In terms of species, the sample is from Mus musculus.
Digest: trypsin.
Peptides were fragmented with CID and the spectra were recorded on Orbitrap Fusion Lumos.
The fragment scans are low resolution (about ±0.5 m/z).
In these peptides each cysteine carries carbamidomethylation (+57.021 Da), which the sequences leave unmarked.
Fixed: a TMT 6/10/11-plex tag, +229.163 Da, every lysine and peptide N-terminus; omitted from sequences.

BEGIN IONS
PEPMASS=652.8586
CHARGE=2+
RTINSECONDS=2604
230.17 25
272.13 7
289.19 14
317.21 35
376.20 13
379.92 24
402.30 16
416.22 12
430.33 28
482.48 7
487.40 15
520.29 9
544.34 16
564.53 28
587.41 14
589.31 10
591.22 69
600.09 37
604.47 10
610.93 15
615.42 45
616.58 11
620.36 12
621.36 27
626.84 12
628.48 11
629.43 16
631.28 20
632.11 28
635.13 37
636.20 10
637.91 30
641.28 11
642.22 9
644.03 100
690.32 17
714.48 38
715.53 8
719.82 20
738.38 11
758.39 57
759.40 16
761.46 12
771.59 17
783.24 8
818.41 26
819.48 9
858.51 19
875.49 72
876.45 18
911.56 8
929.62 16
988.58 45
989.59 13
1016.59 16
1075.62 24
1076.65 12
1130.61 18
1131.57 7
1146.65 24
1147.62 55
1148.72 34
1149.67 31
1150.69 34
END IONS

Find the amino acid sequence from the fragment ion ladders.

Neutral mass 1303.703 Da (precursor m/z 652.8586, 2+).

The y-ion series, read from the C-terminus, with a start of 19.018 (water plus a proton):
y 289.19: +270.17 = a gap that may be N + R (this step gives no order)
y 376.20: +87.01 = S
y 591.22: +215.02 = a gap that may be N + T, or Q + S (this step gives no order)
y 690.32: +99.10 = V
y 761.46: +71.14 = A
y 818.41: +56.95 = G
y 875.49: +57.08 = G
y 988.58: +113.09 = L/I
Step from the final y ion to the whole peptide (MH+): 316.13 = S with the terminal +229.16

Series: b; read from: N-terminus; start: a proton (1.007):
b1 317.21: +316.20 = S with the terminal +229.16
b2 430.33: +113.12 = L/I
b3 487.40: +57.07 = G
b4 544.34: +56.94 = G
b5 615.42: +71.08 = A
b6 714.48: +99.06 = V
b7 771.59: +57.11 = G
b8 858.51: +86.92 = S
b9 929.62: +71.11 = A
b10 1016.59: +86.97 = S
b 1130.61: +114.02 = a mass that would fit N, or G + G
Step from the last b ion to MH+ less water: 156.09 = R

The steps fix SLGGAVGSAS[114.02 Da]R, where a mass stands for residues that they leave open. Any L could be I.

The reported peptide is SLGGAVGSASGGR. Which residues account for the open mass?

GG weighs 114.043, for the gap of 114.02.
Peptide mass: 1303.705 Da (calculated).

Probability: 99%
Peak annotations:
| m/z | ion |
|---|---|
| 272.13 | y3-NH3 |
| 289.19 | y3 |
| 317.21 | b1 |
| 376.20 | y4 |
| 402.30 | a2 |
| 430.33 | b2 |
| 487.40 | b3 |
| 544.34 | b4 |
| 587.41 | a5 |
| 591.22 | y7 |
| 615.42 | b5 |
| 616.58 | b5 isotope |
| 644.03 | precursor-H2O++ |
| 690.32 | y8 |
| 714.48 | b6 |
| 715.53 | b6 isotope |
| 761.46 | y9 |
| 771.59 | b7 |
| 818.41 | y10 |
| 819.48 | y10 isotope |
| 858.51 | b8 |
| 875.49 | y11 |
| 876.45 | y11 isotope |
| 911.56 | b9-H2O |
| 929.62 | b9 |
| 988.58 | y12 |
| 989.59 | y12 isotope |
| 1016.59 | b10 |
| 1130.61 | b12 |
| 1131.57 | b12 isotope |